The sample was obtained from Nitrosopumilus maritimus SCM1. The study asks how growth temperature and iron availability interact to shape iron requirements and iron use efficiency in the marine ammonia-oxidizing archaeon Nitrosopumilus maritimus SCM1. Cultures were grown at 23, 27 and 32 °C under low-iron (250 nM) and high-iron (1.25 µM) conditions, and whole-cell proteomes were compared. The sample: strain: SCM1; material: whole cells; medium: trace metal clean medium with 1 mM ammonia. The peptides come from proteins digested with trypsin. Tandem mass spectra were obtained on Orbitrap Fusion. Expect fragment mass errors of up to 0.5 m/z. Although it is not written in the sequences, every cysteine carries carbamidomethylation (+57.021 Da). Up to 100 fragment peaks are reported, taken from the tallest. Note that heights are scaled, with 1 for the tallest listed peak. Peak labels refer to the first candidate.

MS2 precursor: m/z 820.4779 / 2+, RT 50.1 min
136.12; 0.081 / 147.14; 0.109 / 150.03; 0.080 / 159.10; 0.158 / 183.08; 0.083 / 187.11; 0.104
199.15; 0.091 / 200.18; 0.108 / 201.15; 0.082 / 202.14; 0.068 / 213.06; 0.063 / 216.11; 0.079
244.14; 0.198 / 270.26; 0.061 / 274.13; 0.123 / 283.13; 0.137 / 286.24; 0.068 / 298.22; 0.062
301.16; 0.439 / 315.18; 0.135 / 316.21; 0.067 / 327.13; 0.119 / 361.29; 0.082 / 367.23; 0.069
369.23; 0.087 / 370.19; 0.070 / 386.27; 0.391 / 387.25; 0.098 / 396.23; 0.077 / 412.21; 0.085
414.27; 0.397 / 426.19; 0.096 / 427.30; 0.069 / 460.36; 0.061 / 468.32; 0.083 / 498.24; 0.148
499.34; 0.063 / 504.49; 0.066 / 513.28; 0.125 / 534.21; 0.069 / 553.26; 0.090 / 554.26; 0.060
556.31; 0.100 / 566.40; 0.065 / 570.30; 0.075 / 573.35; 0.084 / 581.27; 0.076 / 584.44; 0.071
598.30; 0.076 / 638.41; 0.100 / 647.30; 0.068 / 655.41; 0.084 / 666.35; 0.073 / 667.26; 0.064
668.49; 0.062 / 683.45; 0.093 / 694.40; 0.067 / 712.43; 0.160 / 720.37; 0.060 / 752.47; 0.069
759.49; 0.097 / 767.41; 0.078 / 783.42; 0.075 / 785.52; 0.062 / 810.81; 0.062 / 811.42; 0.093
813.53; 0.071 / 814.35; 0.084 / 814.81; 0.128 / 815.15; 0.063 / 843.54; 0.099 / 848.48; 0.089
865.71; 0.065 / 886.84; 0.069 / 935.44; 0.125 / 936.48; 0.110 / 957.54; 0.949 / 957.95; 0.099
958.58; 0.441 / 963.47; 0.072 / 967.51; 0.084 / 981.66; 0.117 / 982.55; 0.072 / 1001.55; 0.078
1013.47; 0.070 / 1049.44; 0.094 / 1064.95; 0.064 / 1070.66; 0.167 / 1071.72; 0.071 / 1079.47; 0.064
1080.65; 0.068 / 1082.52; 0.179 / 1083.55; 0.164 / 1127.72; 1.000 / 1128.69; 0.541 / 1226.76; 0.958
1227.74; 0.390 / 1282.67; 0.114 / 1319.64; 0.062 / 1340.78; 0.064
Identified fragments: y1 = 147.14 | y3 = 361.29 | y4 = 460.36 | y5 = 573.35 | y6 = 759.49 | y8 = 957.54 | y9 = 1070.66 | y10 = 1127.72 | y11 = 1226.76 | b2 = 187.11 | b3 = 301.16 | b4 = 414.27 | b5 = 513.28 | b6 = 570.30 | b7 = 683.45 | y7-17 = 843.54 | b3-18 = 283.13 | b4-18 = 396.23 | b6-17 = 553.26 | b7-17 = 666.35 | a4 = 386.27 | a7 = 655.41 | a8 = 752.47 | precursor-18(2+) = 811.42 | y9 iso1 = 1071.72 | y10 iso1 = 1128.69 | y11 iso1 = 1227.74
Potential peptides:
  VSNIVGLPTWLVDVK | very strong
Mods: none
Formula: C77H126N18O21
Protein: Conserved hypothetical secreted protein (Nmar_0713, A9A4C0)
Residues: 31-45
Organism: Nitrosopumilus maritimus
Order taken from the database: V1-S2, P8-T9, D13-V14